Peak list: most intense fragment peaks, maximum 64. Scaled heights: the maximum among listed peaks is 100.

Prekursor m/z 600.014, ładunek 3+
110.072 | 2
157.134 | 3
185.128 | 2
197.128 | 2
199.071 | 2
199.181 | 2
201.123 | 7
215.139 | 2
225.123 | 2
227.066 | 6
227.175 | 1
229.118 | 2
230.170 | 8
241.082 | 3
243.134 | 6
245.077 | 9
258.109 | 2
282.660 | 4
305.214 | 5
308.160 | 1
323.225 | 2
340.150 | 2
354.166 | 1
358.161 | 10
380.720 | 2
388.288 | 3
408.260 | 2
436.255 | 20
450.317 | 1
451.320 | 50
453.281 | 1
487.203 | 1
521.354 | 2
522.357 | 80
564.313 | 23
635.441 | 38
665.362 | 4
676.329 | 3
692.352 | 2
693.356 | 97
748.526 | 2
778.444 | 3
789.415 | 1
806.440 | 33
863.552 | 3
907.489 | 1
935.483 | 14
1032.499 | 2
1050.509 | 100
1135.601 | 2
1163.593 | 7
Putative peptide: (tmtpro)-MQELEDILAK(tmtpro) [very high]
PTMs: a TMTpro tag on the N-terminus and a TMTpro tag on K10; Calculated monoisotopic mass: 1797.0203 Da; Intensity explained: 94%; Backbone bonds with an ion: 9 of 9; Protein: Lamin-B1 (LMNB1, A0A9F5IP76); Location: 323-332; Species: Python bivittatus; Residues the ladder does not order: none
What each peak is:
110.072 | 2 unknown
157.134 | 3 LA-CO internal
185.128 | 2 LA internal
197.128 | 2 unknown
199.071 | 2 unknown
199.181 | 2 IL-CO internal
201.123 | 7 DI-CO internal
215.139 | 2 EL-CO internal
225.123 | 2 EL-H2O internal
227.066 | 6 ED-H2O internal
227.175 | 1 IL internal
229.118 | 2 DI internal
230.170 | 8 unknown
241.082 | 3 unknown
243.134 | 6 EL internal
245.077 | 9 ED internal
258.109 | 2 QE internal
282.660 | 4 unknown
305.214 | 5 tag ion
308.160 | 1 unknown
323.225 | 2 unknown
340.150 | 2 LED-H2O internal
354.166 | 1 unknown
358.161 | 10 LED internal
380.720 | 2 unknown
388.288 | 3 unknown
408.260 | 2 a1
436.255 | 20 b1
450.317 | 1 unknown
451.320 | 50 y1
453.281 | 1 unknown
487.203 | 1 ELED internal
521.354 | 2 unknown
522.357 | 80 y2
564.313 | 23 b2
635.441 | 38 y3
665.362 | 4 a3
676.329 | 3 b3-NH3
692.352 | 2 unknown
693.356 | 97 b3
748.526 | 2 y4
778.444 | 3 a4
789.415 | 1 b4-NH3
806.440 | 33 b4
863.552 | 3 y5
907.489 | 1 a5
935.483 | 14 b5
1032.499 | 2 b6-H2O
1050.509 | 100 b6
1135.601 | 2 a7
1163.593 | 7 b7

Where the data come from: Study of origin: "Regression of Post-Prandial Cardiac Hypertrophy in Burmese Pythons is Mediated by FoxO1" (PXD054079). The sample originates from Python bivittatus. Sample conditions: material: heart ventricle tissue; mixed: pooled feeding timepoints (TMT multiplex). Protease for the digest: trypsin. The peptides were measured on Q Exactive HF-X. Fragments with a clear isotope pattern were recalculated as singly charged ions.